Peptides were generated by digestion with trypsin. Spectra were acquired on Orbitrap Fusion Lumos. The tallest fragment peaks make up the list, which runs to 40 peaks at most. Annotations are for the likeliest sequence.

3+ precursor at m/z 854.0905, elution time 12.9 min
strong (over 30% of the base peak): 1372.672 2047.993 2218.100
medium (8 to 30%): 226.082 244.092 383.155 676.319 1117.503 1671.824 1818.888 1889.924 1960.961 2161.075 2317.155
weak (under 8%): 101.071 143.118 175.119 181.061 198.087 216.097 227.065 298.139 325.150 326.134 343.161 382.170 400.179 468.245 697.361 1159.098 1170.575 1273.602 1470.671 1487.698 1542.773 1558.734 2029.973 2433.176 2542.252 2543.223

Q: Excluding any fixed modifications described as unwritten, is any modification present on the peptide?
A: Yes, carbamidomethylation on C20.

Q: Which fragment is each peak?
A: a1 at 101.071 | y1 at 175.119 | a2 at 216.097 | b2-H2O at 226.082 | b2-NH3 at 227.065 | b2 at 244.092 | b3-H2O at 325.150 | b3-NH3 at 326.134 | b3 at 343.161 | b4-H2O at 382.170 | b4-NH3 at 383.155 | b4 at 400.179 | y6 at 676.319 | y10 at 1117.503 | y22++ at 1159.098 | b12-H2O at 1170.575 | y11 at 1273.602 | y12 at 1372.672 | y13-NH3 at 1470.671 | y13 at 1487.698 | y14 at 1558.734 | y15 at 1671.824 | y16 at 1818.888 | y17 at 1889.924 | y18 at 1960.961 | y19-H2O at 2029.973 | y19 at 2047.993 | y20 at 2161.075 | y21 at 2218.100 | y22 at 2317.155

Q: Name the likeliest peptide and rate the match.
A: QDVGISAAFLADVRPQTDGC(cam)NGLR [0.99]

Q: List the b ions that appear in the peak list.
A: b2, b3 and b4.

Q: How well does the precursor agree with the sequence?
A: The error is -0.1 ppm relative to the theoretical m/z of 854.0906.